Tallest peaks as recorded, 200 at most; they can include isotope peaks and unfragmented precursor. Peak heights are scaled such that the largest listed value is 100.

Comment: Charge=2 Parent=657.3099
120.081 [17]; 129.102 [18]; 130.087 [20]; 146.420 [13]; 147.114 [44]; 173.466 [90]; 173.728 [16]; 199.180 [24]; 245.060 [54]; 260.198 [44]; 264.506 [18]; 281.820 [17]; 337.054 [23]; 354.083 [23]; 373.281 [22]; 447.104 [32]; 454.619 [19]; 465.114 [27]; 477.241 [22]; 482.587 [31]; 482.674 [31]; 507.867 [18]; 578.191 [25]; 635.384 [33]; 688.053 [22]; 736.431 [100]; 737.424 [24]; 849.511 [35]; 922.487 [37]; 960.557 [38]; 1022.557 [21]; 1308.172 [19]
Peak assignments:
F immonium	120.081
y_1-H2O	129.102
y_1-NH3	130.087
y_1	147.114
y_2	260.198
b_2	337.054
y_3	373.281
b_3-H2O	447.104
b_3	465.114
b_4	578.191
y_5	635.384
y_6	736.431
y_7	849.511
Candidates, best first:
#1 [Formyl]-C[Carboxymethyl]M[Oxidation]QLTDFILK, 0.90
Formula: C57H92N12O19S2 | Calculated monoisotopic mass: 1312.6043 Da | Precursor error: +0.7 ppm | Bond coverage: 7 of 9 | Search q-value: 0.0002 | Source protein: Large ribosomal subunit protein eL14 (RPL14, P50914) | Organism: Homo sapiens | Measured neutral mass: 1312.605 Da

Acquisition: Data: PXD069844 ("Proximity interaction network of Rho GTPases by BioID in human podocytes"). This sample is of Homo sapiens origin. Recorded for this sample: material: immortalized podocytes, streptavidin pulldown; treatment: BioID bait Cdc42; genotype: wild type. Digested with trypsin. The measurements were made on Orbitrap Fusion.